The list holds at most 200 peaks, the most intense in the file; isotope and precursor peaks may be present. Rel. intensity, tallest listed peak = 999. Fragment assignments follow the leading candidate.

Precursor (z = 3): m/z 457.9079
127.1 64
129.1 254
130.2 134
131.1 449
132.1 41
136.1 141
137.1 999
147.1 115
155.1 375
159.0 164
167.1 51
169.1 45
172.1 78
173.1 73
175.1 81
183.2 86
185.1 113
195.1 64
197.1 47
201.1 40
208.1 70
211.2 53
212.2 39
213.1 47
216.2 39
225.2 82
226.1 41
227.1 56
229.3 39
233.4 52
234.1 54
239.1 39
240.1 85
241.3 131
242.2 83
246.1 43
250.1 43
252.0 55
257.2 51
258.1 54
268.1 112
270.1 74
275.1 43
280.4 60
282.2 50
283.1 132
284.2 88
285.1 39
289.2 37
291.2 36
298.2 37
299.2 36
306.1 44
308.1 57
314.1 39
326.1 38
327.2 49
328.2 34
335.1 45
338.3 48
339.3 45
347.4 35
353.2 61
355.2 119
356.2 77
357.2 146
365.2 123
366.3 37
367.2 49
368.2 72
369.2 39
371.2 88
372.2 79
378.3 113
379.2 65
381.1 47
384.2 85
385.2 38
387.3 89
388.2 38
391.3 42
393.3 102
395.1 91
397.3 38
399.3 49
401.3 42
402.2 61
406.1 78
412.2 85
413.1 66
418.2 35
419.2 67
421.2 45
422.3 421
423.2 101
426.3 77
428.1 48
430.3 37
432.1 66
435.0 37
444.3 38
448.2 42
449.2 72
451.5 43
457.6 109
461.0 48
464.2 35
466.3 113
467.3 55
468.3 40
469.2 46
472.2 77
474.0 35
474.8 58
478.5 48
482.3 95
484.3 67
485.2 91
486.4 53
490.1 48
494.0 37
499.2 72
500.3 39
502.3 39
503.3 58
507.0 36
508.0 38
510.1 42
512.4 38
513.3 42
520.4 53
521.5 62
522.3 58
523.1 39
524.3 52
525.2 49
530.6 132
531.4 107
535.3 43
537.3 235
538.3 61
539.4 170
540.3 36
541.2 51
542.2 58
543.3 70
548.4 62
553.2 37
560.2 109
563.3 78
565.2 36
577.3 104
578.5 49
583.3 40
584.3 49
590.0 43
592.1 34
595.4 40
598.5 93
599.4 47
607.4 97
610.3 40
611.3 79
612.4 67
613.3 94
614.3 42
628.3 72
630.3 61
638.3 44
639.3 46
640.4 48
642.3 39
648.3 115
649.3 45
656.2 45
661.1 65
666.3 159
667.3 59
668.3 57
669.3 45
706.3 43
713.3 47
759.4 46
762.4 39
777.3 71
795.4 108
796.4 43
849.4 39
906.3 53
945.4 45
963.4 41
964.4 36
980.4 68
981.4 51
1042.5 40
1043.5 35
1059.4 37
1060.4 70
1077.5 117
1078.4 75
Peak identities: 131.1 (a2) | 137.1 (y1-H2O) | 155.1 (y1) | 159.0 (b2) | 183.2 (y3++) | 225.2 (b5++) | 268.1 (y2) | 365.2 (y3) | 366.3 (y3 iso1) | 422.3 (y4) | 423.2 (y4 iso1) | 449.2 (b5) | 537.3 (y5) | 538.3 (y5 iso1) | 539.4 (y10++) | 577.3 (b6) | 578.5 (b6 iso1) | 607.4 (y11++) | 648.3 (y6-H2O) | 666.3 (y6) | 667.3 (y6 iso1) | 706.3 (b7) | 795.4 (y7) | 796.4 (y7 iso1) | 980.4 (y9) | 981.4 (y9 iso1) | 1077.5 (y10) | 1078.4 (y10 iso1)
Candidate sequences:
  SAK(+8.01)PGQEEDGPLK(+8.01) [high]
Mods: a heavy SILAC label on K3 and a heavy SILAC label on K13
Calculated monoisotopic mass: 1370.7013 Da
Mass error: +0.4 ppm
Protein's organism: Homo sapiens
Observed mass: 1370.702 Da

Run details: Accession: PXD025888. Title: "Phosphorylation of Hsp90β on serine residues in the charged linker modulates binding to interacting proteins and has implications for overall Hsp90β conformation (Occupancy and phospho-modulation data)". Sample organism: Homo sapiens. The instrument used was Orbitrap Fusion. Fragments were measured at unit resolution, so match them within 0.5 m/z.